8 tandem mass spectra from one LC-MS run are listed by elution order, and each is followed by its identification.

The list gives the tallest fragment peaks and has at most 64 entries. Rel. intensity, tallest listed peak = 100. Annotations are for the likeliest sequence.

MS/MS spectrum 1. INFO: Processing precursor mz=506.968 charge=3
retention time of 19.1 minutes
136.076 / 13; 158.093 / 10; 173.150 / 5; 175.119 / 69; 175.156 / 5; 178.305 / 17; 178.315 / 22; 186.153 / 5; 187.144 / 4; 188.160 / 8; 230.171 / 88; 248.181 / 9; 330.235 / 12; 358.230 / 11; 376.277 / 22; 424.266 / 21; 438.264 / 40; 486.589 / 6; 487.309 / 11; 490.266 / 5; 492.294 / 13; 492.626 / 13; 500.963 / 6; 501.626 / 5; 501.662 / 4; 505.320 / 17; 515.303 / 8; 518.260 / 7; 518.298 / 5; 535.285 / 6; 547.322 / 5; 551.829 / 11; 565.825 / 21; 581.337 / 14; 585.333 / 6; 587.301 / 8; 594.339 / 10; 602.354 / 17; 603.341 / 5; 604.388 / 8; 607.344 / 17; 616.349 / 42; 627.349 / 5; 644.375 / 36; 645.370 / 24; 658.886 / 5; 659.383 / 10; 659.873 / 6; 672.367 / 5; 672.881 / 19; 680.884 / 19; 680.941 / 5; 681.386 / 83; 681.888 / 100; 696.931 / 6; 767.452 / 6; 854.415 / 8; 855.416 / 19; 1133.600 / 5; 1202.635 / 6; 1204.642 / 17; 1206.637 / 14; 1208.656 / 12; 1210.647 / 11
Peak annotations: y1 175.119, y5 547.322, y6 644.375, y8++ 581.337, b1 358.230, b2 518.260, b3++ 438.264, b5++ 515.303, b6++ 565.825, b7++ 616.349, y1-NH3 158.093, y6-NH3 627.349, b7-H2O++ 607.344, a1 330.235, a2 490.266, p-H2O+++ 500.963, cleaved tag 230.171
First choice: [+229.1629]-QC[+57.0215]K[+229.1629]PGTTIR
Estimated confidence: 0.99
PTMs: a TMT 6/10/11-plex tag on the N-terminus, carbamidomethylation on C2 and a TMT 6/10/11-plex tag on K3

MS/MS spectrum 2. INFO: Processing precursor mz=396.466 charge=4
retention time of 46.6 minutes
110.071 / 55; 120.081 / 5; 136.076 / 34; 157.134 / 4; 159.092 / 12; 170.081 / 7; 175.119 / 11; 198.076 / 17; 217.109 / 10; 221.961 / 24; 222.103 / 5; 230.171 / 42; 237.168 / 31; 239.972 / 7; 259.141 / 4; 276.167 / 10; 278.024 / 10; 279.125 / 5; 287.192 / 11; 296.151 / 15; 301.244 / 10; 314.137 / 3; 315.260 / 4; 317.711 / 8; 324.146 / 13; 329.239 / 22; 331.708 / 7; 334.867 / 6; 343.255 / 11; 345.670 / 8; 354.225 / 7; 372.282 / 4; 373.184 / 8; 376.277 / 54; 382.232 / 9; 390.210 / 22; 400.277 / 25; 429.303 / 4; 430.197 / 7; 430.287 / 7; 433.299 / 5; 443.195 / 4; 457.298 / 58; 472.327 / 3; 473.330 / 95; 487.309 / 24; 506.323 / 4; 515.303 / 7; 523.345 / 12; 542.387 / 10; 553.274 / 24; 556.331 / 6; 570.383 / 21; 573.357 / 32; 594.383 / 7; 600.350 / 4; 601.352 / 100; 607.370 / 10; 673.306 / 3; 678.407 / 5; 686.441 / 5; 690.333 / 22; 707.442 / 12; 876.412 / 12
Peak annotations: y1 175.119, y2 276.167, y3 390.210, y4 553.274, y5 690.333, y5++ 345.670, y6 876.412, b1 329.239, b2 400.277, b3 457.298, b4 570.383, b5 707.442, b5++ 354.225, y2-NH3 259.141, y3-NH3 373.184, y5-NH3 673.306, y6-NH3++ 430.197, a1 301.244, a2 372.282, a3 429.303, a4 542.387, immonium H 110.071, immonium Y 136.076, immonium W 159.092, cleaved tag 230.171
First choice: [+229.1629]-VAGIHWHYNTR
Estimated confidence: 0.99
PTMs: a TMT 6/10/11-plex tag on the N-terminus

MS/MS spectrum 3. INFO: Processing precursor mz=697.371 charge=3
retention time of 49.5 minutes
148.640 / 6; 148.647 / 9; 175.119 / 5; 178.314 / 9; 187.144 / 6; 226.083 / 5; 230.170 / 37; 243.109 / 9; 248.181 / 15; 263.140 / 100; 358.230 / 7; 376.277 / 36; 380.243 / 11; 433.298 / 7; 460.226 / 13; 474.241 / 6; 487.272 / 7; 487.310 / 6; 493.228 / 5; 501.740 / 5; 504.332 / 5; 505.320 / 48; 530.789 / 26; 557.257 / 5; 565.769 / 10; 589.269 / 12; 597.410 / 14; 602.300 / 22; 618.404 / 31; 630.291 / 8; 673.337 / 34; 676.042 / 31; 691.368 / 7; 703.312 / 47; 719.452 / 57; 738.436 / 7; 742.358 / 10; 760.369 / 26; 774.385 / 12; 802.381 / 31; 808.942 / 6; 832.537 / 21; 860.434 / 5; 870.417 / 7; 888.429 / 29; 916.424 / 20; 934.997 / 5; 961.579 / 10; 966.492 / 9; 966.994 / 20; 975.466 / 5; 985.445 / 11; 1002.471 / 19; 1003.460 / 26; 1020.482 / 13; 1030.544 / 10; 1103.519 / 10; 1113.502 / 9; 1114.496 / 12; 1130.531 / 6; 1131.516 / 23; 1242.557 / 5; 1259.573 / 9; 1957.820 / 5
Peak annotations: y1 376.277, y2 504.332, y4 738.436, y6 1030.544, y9++ 808.942, b2 474.241, b5++ 530.789, y2-NH3 487.310, p-H2O+++ 691.368, cleaved tag 230.170
First choice: [+229.1629]-EDK[+229.1629]NDYESFQK[+229.1629]
Estimated confidence: 0.90
PTMs: a TMT 6/10/11-plex tag on the N-terminus, a TMT 6/10/11-plex tag on K3 and a TMT 6/10/11-plex tag on K11
Apparently also in the isolation window: [+229.1629]-QEDASQNQEITLEK[+229.1629]/3 at m/z 697.70, with b2 487.272, y2 505.320, b3 602.300, y3 618.404, b4 673.337, y4 719.452, b5 760.369, y5 832.537, b6 888.429, y6 961.579, b7 1002.471, b8 1130.531, b9 1259.573

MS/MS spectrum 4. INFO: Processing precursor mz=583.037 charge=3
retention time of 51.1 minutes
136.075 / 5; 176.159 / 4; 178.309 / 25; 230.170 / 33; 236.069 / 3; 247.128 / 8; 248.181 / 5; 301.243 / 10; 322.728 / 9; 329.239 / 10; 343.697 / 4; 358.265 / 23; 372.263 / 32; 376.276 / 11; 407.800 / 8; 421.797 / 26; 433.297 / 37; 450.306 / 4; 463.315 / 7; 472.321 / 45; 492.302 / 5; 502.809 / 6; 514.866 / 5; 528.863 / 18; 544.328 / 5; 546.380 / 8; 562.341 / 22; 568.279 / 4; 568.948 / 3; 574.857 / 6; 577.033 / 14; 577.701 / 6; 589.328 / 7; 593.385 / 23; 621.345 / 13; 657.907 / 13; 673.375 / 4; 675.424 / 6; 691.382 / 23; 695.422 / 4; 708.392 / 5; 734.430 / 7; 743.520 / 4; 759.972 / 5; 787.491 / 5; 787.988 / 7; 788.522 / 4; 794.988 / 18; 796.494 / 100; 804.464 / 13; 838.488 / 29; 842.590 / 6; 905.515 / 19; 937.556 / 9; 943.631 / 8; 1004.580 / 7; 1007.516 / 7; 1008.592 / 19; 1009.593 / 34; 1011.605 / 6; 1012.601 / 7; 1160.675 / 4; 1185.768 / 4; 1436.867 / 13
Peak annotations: y1 376.276, y2 433.297, y3 562.341, y4 691.382, y5 804.464, y6 905.515, y7 1004.580, y9 1160.675, b2++ 322.728, b3 743.520, b3++ 372.263, b4 842.590, b4++ 421.797, b5 943.631, b5++ 472.321, b6++ 528.863, b7 1185.768, b7++ 593.385, b8++ 657.907, y1-H2O 358.265, y3-H2O 544.328, y4-H2O 673.375, b5-H2O++ 463.315, p-H2O+++ 577.033, cleaved tag 230.170
First choice: [+229.1629]-K[+229.1629]GVVTLEEGK[+229.1629]
Estimated confidence: 0.99
PTMs: a TMT 6/10/11-plex tag on the N-terminus, a TMT 6/10/11-plex tag on K1 and a TMT 6/10/11-plex tag on K10

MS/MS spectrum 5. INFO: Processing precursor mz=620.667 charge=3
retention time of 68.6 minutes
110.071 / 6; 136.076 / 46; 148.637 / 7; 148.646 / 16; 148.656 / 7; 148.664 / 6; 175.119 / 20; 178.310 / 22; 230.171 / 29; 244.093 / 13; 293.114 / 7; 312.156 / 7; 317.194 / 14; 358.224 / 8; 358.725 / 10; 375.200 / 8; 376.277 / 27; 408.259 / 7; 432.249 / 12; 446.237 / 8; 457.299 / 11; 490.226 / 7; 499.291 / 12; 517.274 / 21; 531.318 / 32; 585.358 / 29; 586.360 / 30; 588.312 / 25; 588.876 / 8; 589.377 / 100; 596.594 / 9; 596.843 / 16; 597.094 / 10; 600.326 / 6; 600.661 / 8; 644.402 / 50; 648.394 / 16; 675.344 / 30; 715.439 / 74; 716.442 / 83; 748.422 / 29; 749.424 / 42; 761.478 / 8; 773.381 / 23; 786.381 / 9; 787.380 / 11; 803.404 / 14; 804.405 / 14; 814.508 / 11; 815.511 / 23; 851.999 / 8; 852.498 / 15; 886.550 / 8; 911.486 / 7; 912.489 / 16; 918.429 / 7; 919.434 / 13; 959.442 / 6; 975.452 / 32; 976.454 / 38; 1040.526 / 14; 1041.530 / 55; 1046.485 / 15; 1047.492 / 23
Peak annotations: y1 175.119, y3 317.194, y4 446.237, y5 517.274, y6 588.312, y7 675.344, y8 803.404, y9 918.429, y10 975.452, y11 1046.485, b2 432.249, b3 531.318, b4 644.402, b5 715.439, b6 814.508, y8-NH3 786.381, internal-AGD 244.093, cleaved tag 230.171, y8 iso1 804.405, y10 iso1 976.454
First choice: [+229.1629]-MAVLAVAGDQSAAEAAR
Estimated confidence: 0.99
PTMs: a TMT 6/10/11-plex tag on the N-terminus

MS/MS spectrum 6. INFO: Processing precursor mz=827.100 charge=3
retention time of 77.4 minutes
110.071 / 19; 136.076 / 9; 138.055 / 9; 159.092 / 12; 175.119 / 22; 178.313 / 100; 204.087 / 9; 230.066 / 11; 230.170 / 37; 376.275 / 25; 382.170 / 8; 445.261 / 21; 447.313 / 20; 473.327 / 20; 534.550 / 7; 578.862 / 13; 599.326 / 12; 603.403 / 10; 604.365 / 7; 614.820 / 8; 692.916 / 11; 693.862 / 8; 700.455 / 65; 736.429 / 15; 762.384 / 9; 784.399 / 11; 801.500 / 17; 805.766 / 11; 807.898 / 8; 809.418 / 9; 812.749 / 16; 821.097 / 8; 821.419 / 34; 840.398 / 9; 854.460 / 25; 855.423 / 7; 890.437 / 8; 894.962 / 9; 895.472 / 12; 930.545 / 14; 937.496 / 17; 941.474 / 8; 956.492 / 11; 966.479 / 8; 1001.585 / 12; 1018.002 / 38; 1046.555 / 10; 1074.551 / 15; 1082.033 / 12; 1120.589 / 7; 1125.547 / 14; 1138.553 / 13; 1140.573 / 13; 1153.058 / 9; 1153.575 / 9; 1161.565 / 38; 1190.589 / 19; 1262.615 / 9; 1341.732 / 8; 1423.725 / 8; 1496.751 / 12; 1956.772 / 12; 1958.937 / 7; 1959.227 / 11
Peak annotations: y1 376.275, y2 447.313, y4 603.403, y5 700.455, y6 801.500, y7 930.545, y8 1001.585, y11 1341.732, b4 604.365, b6 854.460, b8 1138.553, b7-CH4SO 937.496, b8-CH4SO 1074.551, p-CH4SO+++ 805.766, p-H2O+++ 821.097, p-NH3+++ 821.419, immonium H 110.071, immonium Y 136.076, immonium W 159.092, cleaved tag 230.170
First choice: [+229.1629]-GIGFYSM[+15.9949]HPGWAETPGVAK[+229.1629]
Estimated confidence: 0.99
PTMs: a TMT 6/10/11-plex tag on the N-terminus, oxidation on M7 and a TMT 6/10/11-plex tag on K19

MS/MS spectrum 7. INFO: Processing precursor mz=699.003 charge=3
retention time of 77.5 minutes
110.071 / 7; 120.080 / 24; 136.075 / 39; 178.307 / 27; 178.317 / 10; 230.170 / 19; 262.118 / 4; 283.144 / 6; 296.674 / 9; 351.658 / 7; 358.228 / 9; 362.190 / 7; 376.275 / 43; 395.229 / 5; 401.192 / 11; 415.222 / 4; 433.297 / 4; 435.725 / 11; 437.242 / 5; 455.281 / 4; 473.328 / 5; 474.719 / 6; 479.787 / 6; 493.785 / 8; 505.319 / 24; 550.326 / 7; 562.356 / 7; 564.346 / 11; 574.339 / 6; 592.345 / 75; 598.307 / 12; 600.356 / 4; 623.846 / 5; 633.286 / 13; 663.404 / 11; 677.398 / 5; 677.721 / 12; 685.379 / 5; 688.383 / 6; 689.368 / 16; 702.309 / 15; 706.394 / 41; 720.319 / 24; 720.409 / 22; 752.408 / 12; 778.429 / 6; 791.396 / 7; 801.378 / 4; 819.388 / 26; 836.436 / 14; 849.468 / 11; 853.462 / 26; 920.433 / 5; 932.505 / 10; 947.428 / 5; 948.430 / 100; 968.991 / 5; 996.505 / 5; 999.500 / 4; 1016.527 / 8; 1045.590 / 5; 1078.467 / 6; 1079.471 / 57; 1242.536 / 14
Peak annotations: y1 376.275, y2 505.319, y3 592.345, y4 706.394, y5 853.462, y6 1016.527, b3 633.286, b4 720.319, b5 819.388, b6 948.430, b7 1079.471, b8 1242.536, y3-H2O 574.339, y4-H2O 688.383, y4-NH3 689.368, y5-NH3 836.436, y6-NH3 999.500, b4-H2O 702.309, b5-H2O 801.378, a5 791.396, a6 920.433, internal-FN 262.118, immonium F 120.080, immonium Y 136.075, cleaved tag 230.170
First choice: [+229.1629]-NC[+57.0215]ESVEMYFNSEK[+229.1629]
Estimated confidence: 0.99
PTMs: a TMT 6/10/11-plex tag on the N-terminus, carbamidomethylation on C2 and a TMT 6/10/11-plex tag on K13
Apparently also in the isolation window: [+229.1629]-GAPHPPSLLM[+15.9949]ADTWK[+229.1629]/3 at m/z 699.05, with b2 358.228, b3 455.281, y2 562.356, y3 663.404, y4 778.429, y5 849.468, y6 996.505

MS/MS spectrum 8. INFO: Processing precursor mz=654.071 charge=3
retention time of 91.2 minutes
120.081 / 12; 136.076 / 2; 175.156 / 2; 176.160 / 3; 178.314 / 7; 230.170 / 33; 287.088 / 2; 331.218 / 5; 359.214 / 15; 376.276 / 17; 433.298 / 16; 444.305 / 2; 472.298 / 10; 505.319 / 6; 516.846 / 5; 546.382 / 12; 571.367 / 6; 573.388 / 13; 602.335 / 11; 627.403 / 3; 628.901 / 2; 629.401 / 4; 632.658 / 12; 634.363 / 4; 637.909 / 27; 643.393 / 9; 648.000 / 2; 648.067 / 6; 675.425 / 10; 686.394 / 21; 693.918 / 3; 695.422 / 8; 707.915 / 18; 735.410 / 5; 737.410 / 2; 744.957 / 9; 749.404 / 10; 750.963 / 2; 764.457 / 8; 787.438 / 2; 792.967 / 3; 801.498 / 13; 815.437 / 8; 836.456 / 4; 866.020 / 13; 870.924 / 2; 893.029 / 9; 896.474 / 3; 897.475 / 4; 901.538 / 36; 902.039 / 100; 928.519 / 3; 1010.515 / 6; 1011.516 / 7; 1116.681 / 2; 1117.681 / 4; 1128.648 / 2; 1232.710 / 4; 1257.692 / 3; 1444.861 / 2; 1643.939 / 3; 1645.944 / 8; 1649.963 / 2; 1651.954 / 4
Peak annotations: y1 376.276, y2 433.298, y3 546.382, y4 675.425, y5++ 516.846, y6++ 573.388, y7++ 637.909, y8++ 695.422, y9++ 744.957, y10++ 801.498, b1 359.214, b2 472.298, b3 571.367, b4 686.394, b5 815.437, b6 928.519, b7++ 643.393, b8++ 707.915, b9++ 764.457, b10++ 792.967, y7-H2O++ 628.901, y7-NH3++ 629.401, a1 331.218, a2 444.305, a5 787.438, p-H2O+++ 648.067, cleaved tag 230.170
First choice: [+229.1629]-ELVDELK[+229.1629]EIGK[+229.1629]
Estimated confidence: 0.99
PTMs: a TMT 6/10/11-plex tag on the N-terminus, a TMT 6/10/11-plex tag on K7 and a TMT 6/10/11-plex tag on K11
Apparently also in the isolation window: [+229.1629]-TAAEFFNLTTEEK[+229.1629]/3 at m/z 653.69, with y2 505.319, b4 602.335, y3 634.363, y4 735.410, b5 749.404, y5 836.456, b6 896.474, b7 1010.515

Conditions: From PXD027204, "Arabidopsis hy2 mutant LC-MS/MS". The sample analysed here came from Arabidopsis thaliana. The study asks how the phytochromobilin synthase gene HY2 takes part in the salt stress response of Arabidopsis. Seedlings of wild type (Col-4) and the hy2 mutant were treated with 200 mM NaCl or water (mock) for 5 h. Proteins were compared by TMT6-labelled quantitative proteomics with peptide pre-fractionation. Conditions of this sample: strain: Col-4; material: seedlings; genotype: wild type; medium: half-strength Murashige and Skoog, 1% sucrose, agar; fraction: 5. Protease used: trypsin. The instrument was Orbitrap Fusion Lumos, and the fragmentation method was HCD.